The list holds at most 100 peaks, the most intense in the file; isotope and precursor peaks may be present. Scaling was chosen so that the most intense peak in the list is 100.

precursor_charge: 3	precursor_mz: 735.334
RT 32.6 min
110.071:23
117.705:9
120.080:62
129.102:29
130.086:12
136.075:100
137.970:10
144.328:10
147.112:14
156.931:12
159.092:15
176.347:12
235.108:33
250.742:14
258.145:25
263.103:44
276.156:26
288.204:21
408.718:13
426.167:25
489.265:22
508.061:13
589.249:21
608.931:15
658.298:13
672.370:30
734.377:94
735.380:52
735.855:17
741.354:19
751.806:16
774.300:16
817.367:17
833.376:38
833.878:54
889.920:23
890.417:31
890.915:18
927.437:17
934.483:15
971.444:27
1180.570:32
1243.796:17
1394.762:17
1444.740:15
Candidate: FDYIC(+57.02)STHGPVWHDNVEK (prob. 0.99)
Modified residues: carbamidomethylation on C5; Formula: C99H138N26O30S; Monoisotopic mass: 2202.9793 Da; Share of listed intensity explained: 60%; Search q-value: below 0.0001; Observed mass: 2202.980 Da
Interpreted peaks:
147.11: y1 +K
276.16: y2 +E
489.27: y4 +NV
741.35: y6 +HD
927.44: y7 +W
1180.57: y10 +GPV
833.38: y14 2+
889.92: y15 2+ +I
971.44: y16 2+ +Y
263.10: b2 +FD
426.17: b3 +Y
129.10: y1-H2O
130.09: y1-NH3
258.15: y2-H2O
235.11: a2
110.07: imm(H)
120.08: imm(F)
136.08: imm(Y)
159.09: imm(W)
833.88: y14 2+ iso1
890.42: y15 2+ iso1
890.92: y15 2+ iso2

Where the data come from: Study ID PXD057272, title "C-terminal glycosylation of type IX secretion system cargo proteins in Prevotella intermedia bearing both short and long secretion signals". The material is from Prevotella intermedia ATCC 25611 = DSM 20706. Sample conditions: strain: ATCC 25611; medium: brain-heart infusion and tryptic soy broth with hemin, vitamin K and cysteine; time: 24 h growth. The peptides come from proteins digested with trypsin. The instrument in this experiment was Orbitrap Fusion Lumos.